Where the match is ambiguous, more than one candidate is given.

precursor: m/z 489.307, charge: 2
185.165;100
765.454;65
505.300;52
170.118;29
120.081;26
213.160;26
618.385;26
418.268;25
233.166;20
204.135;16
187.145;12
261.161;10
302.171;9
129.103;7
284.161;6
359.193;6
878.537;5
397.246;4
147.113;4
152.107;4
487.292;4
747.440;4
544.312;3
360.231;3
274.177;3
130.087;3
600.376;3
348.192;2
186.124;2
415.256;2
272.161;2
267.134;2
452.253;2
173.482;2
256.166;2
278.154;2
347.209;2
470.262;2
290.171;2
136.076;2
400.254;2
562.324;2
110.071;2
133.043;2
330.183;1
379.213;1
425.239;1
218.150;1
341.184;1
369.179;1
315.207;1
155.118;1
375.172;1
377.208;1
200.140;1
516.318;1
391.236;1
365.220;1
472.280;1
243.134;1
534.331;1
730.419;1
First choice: VIFLSK(hib)GK
Match confidence: 90%
Formula: C47H80N10O12; Explained intensity: 84%; Bonds covered: 7 of 7; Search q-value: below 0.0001; Taxon: Mus musculus; Order not fixed by the main ion series: none
Fragment annotation:
- 120.081: F immonium
- 129.103: y1-H2O
- 130.087: y1-NH3
- 147.113: y1
- 185.165: a2
- 186.124: y2-H2O
- 204.135: y2
- 213.160: b2
- 233.166: internal IF-CO
- 261.161: internal IF
- 272.161: internal K(hib)G
- 274.177: internal SK(hib)-CO
- 284.161: internal SK(hib)-H2O
- 302.171: internal SK(hib)
- 330.183: internal FLS-H2O
- 341.184: internal SK(hib)G-H2O
- 348.192: internal FLS
- 359.193: internal SK(hib)G
- 360.231: b3
- 397.246: internal LSK(hib)-H2O
- 400.254: y3-H2O
- 415.256: internal LSK(hib)
- 418.268: y3
- 472.280: internal LSK(hib)G
- 487.292: y4-H2O
- 505.300: y4
- 562.324: internal FLSK(hib)
- 600.376: y5-H2O
- 618.385: y5
- 747.440: y6-H2O
- 765.454: y6
- 878.537: y7

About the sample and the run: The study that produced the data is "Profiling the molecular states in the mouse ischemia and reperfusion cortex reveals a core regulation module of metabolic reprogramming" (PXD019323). Organism: Mus musculus. Protease: trypsin. Spectra were recorded on Q Exactive Plus using HCD fragmentation.